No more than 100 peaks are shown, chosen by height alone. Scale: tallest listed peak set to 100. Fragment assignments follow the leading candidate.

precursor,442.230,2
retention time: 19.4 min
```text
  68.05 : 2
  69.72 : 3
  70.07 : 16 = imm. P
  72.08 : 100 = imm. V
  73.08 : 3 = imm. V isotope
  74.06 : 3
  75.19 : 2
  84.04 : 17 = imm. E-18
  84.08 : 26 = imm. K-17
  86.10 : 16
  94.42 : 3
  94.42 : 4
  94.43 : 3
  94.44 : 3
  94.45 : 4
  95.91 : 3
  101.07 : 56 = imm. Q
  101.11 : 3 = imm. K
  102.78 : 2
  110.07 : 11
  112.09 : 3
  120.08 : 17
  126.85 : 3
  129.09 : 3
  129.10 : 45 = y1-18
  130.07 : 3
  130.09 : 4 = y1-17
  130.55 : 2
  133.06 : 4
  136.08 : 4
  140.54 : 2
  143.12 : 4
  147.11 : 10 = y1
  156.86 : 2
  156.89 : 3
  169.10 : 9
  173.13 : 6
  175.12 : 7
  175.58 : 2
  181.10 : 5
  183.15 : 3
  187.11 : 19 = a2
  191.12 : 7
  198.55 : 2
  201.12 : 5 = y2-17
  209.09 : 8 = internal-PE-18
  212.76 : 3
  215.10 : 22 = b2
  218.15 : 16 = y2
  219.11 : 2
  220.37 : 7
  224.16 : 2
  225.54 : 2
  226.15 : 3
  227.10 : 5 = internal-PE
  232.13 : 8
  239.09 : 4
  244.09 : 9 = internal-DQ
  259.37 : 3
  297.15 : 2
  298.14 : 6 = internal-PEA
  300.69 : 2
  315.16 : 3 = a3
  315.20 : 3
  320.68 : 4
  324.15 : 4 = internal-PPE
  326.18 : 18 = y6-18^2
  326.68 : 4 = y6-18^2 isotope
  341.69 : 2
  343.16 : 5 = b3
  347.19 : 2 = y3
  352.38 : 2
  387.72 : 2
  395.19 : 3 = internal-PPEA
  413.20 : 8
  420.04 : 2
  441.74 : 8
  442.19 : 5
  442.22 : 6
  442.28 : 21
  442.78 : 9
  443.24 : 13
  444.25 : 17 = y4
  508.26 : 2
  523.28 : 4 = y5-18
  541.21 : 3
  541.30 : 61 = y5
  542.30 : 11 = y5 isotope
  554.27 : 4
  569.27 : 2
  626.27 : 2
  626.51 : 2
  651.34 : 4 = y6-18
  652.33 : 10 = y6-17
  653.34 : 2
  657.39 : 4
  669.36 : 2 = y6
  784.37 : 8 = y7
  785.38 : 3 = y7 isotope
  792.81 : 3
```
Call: VDQPPEAK, probability 99%
Chemical formula: C38H62N10O14 | Monoisotopic mass: 882.4447 Da | Share of listed intensity explained: 64% | Backbone bonds with an ion: 7 of 7 | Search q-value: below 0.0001 | Taxon: Homo sapiens

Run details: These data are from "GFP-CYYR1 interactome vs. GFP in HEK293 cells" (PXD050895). The sample under study is from Homo sapiens. The sample: strain: HEK293; material: cell lysate; extract: GFP-Trap affinity pull-down. The proteins were cleaved with trypsin. Instrument: Q Exactive HF-X; fragmentation: HCD.